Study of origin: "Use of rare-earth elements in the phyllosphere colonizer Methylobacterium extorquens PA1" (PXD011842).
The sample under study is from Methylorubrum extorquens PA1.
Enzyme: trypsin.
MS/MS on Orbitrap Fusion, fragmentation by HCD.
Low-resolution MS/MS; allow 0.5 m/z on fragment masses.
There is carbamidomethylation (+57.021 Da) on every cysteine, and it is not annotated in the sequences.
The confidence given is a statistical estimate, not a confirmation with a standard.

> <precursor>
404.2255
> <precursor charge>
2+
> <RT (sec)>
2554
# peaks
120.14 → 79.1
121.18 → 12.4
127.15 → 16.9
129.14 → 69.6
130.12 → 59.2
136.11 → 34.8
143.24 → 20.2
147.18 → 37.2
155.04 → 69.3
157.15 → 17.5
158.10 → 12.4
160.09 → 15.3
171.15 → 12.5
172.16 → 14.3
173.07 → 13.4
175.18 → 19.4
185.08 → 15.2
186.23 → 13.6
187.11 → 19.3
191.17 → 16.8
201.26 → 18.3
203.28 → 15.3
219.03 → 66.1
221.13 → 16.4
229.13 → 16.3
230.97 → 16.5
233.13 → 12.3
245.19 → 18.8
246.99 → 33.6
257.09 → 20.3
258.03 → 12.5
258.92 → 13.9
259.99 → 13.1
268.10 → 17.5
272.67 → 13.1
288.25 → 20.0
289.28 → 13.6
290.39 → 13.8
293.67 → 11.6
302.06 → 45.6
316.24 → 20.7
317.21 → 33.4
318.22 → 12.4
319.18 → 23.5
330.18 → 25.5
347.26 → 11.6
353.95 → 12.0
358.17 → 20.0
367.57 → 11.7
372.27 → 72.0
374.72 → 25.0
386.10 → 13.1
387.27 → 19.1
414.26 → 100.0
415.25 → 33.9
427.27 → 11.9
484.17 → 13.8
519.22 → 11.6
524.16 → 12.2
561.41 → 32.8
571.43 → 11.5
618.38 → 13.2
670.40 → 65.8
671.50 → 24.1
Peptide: M[Oxidation]VFPGIK 95%
Modified residues: oxidation on M1
Chemical formula: C38H62N8O9S
Precursor mass error: +0.5 ppm
Matched intensity: 31%
Bond coverage: 4 of 6
Taxon: Methylorubrum extorquens
Order not shown by the fragments: M1-V2, G5-I6
Labelled peaks: y_4 = 414.26, imm. F = 120.14, y_1-H2O = 129.14, a_2 = 219.03, y_1 = 147.18, y_4 isotope = 415.25, b_2 = 246.99, y_3 = 317.21, y_5 = 561.41, b_2-H2O = 229.13